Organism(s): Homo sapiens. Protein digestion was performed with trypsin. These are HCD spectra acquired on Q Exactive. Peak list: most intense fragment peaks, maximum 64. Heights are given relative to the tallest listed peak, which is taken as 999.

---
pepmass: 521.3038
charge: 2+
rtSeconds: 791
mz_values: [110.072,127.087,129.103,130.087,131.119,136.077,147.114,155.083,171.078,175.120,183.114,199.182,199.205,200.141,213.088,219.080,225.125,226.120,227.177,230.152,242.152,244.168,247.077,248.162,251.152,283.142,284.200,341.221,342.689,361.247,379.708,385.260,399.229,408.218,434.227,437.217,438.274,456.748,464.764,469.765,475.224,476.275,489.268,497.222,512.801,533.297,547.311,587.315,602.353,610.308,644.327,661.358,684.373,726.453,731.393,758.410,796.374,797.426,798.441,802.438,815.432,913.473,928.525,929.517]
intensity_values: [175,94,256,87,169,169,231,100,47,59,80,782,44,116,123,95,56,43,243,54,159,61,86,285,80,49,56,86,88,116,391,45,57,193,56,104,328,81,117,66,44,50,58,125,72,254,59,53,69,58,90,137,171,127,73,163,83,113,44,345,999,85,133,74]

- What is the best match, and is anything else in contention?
  LLGDASLQPK 99%

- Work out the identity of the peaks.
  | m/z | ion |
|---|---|
| 147.114 | y1 |
| 244.168 | y2 |
| 758.410 | y7 |
| 379.708 | y7(2+) |
| 815.432 | y8 |
| 408.218 | y8(2+) |
| 928.525 | y9 |
| 464.764 | y9(2+) |
| 227.177 | b2 |
| 284.200 | b3 |
| 399.229 | b4 |
| 798.441 | b8 |
| 129.103 | y1-18 |
| 130.087 | y1-17 |
| 797.426 | y8-18 |
| 199.182 | a2 |
| 226.120 | internal QP |
| 242.152 | internal LQ |
Further peaks fit a co-eluting peptide: DMIHIADTK/2 at m/z 522.27, with b2 247.077, y2 248.162, y4 434.227, b4 497.222, y5 547.311, b5 610.308, y6 684.373, b7 796.374